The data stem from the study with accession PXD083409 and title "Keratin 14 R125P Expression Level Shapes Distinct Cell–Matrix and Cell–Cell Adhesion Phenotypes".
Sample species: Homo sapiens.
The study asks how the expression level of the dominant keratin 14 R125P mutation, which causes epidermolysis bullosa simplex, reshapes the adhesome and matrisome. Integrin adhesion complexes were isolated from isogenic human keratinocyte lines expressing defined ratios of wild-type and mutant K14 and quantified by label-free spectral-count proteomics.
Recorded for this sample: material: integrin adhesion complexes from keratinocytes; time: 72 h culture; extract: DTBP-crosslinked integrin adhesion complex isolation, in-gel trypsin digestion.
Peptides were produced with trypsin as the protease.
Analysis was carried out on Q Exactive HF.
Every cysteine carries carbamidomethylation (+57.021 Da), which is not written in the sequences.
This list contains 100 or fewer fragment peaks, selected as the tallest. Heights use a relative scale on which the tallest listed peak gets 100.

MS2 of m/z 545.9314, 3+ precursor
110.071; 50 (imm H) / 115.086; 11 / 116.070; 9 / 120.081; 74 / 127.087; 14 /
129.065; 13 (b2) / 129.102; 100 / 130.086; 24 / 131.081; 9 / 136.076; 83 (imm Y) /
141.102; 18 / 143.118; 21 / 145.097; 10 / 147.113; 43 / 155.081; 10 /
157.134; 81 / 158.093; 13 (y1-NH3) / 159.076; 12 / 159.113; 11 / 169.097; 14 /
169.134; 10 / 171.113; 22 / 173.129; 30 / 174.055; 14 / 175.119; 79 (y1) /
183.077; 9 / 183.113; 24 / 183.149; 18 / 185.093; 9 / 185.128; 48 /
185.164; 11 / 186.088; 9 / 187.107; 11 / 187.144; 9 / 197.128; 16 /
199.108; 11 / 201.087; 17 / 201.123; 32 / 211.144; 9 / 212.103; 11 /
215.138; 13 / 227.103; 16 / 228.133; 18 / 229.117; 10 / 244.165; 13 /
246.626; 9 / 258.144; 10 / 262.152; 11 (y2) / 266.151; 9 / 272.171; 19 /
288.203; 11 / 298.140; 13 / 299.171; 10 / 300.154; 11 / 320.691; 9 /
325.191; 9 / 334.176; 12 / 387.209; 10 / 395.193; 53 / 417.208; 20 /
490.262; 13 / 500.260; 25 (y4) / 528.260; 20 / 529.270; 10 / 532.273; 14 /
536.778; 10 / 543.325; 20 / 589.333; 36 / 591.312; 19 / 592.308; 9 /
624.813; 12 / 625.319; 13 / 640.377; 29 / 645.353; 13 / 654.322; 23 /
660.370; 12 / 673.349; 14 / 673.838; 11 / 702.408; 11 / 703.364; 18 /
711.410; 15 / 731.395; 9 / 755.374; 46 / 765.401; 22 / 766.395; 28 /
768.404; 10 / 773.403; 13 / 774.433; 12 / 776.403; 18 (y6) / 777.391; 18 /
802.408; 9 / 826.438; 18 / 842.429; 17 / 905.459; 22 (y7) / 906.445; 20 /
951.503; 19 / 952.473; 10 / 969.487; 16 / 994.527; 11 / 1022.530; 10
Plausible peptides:
#1 AGLNEM(ox)VEYITHSR (fairly confident, 90%)
PTMs: oxidation on M6
Chemical formula: C69H110N20O24S
Theoretical neutral mass: 1634.7723 Da
Precursor error: +0.1 ppm
Precursor neutral mass: 1634.772 Da